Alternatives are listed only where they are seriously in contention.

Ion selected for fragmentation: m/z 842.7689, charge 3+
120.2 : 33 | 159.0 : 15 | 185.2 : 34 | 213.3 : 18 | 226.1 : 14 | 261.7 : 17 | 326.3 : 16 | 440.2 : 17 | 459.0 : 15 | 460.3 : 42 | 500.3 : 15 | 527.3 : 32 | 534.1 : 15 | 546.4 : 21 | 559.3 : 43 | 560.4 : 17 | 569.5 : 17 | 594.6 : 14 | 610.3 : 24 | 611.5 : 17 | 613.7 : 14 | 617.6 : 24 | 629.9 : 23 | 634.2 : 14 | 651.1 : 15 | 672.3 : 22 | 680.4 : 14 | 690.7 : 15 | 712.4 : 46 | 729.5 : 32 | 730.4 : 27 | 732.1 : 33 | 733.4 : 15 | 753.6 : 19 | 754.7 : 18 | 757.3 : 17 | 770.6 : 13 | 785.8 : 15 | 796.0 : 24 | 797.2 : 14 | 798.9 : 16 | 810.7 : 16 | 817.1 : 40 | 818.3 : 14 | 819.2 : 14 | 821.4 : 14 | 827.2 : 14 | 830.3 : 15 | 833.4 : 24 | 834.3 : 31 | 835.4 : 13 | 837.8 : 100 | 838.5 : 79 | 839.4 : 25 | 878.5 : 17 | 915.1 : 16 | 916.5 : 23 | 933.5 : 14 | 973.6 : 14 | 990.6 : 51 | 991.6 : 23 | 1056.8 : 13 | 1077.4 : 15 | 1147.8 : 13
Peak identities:
  460.3 y4
  559.3 y5 +V
  672.3 y6 +L
  729.5 y7 +G
  990.6 y9 +FN
  834.3 y15^2+
  326.3 b3 +DPL
  440.2 b4 +N
  732.1 b6 +EY
  712.4 b12^2+
  973.6 y9-17
  185.2 a2
  120.2 immonium F
  560.4 y5 isotope
  991.6 y9 isotope
What it could be:
- DPLNEYKSEAFELFNGLVTALR (99%)
Residues whose order the peaks leave open: D1-L3, E5-Y6, S8-E12, F14-N15, T19-R22

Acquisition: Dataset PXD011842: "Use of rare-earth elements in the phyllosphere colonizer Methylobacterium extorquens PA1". Sample organism: Methylorubrum extorquens PA1. Experimental condition: strain: PA1; material: bacterial cells. The digestion used trypsin. For these measurements the instrument was Orbitrap Fusion and fragmentation was done by HCD. The fragment scans are low resolution (about ±0.5 m/z).